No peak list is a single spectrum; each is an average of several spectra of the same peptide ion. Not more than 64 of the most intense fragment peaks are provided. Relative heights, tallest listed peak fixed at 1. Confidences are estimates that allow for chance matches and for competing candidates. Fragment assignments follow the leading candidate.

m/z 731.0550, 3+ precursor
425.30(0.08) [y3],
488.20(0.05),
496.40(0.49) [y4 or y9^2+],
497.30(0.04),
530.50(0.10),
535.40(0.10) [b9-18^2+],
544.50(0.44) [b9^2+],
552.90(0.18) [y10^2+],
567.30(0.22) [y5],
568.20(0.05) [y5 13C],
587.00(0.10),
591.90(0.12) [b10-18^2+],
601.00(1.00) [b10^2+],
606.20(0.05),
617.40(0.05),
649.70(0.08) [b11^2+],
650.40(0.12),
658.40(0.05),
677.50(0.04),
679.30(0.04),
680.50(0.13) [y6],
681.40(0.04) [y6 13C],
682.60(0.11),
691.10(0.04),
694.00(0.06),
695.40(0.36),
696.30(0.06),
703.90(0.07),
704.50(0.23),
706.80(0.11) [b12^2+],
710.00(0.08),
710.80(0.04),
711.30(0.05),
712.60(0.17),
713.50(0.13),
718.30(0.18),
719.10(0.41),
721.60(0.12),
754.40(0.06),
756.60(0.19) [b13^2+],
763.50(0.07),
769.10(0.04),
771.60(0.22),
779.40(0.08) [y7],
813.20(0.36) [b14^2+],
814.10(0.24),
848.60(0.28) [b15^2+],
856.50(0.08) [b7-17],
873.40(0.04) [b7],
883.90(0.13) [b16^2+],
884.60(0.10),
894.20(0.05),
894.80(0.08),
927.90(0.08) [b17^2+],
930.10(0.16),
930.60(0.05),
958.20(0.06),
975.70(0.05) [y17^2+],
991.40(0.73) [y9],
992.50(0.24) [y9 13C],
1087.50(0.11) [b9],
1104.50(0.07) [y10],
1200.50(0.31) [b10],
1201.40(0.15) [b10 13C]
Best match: LQEHLHDTILPDVLAASYR, confident
Modifications: none
Elemental formula: C98H155N27O30
Calculated mass: 2190.1433 Da
Explained intensity: 60%
Bonds covered: 11 of 18
Protein: Large ribosomal subunit protein uL5m (mrpl7, O14337)
Position in protein: 52-70
Stretches of unproven order: L1-Q2, E3-D7, T8-I9, Y18-R19

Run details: Organism of origin: Schizosaccharomyces pombe. Spectra were acquired by CID fragmentation. Expect fragment mass errors of up to 0.5 m/z.